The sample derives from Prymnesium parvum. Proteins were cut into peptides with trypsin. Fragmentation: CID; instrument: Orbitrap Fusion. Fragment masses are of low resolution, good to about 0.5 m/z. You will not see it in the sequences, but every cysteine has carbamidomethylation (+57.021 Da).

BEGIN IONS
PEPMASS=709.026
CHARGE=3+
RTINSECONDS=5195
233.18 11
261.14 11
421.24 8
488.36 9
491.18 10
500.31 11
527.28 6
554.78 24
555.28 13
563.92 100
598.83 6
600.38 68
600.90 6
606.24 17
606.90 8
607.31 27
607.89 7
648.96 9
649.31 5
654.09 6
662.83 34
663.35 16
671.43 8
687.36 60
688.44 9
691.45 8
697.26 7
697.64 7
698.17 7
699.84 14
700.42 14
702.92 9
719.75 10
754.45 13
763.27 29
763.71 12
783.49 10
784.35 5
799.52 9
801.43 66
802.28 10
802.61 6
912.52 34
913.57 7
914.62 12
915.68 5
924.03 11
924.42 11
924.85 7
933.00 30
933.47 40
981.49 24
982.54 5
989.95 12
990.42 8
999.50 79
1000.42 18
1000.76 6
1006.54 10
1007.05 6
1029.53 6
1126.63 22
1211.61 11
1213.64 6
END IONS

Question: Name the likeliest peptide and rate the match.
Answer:
- IFCIHAGLSPDLNSPDQIK | 99%

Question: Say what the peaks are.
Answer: y10++ 563.92, b9 999.50, y5 600.38, y7 801.43, y6 687.36, b8 912.52, b12++ 662.83, y17++ 933.00, b14++ 763.27, y11++ 607.31, y10-H2O++ 554.78, y10 1126.63, b9 13C 1000.42, b11++ 606.24, b14-H2O++ 754.45, y8 914.62, b18++ 989.95, a2 233.18, b2 261.14, b11 1211.61, b9++ 500.31, y17-H2O++ 924.03, y7 13C 802.28, y18++ 1006.54, y7-H2O 783.49, b7 799.52, y6 13C 688.44, b3 421.24, b5 671.43, b8 13C 913.57, y9 1029.53, y11 1213.64, b12-H2O++ 654.09, y7-H2O 13C 784.35, y8 13C 915.68

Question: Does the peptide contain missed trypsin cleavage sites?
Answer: It has none.

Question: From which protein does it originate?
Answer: Serine/threonine-protein phosphatase (AB1Y20_009708, A0AB34K6N6), residues 199 to 217.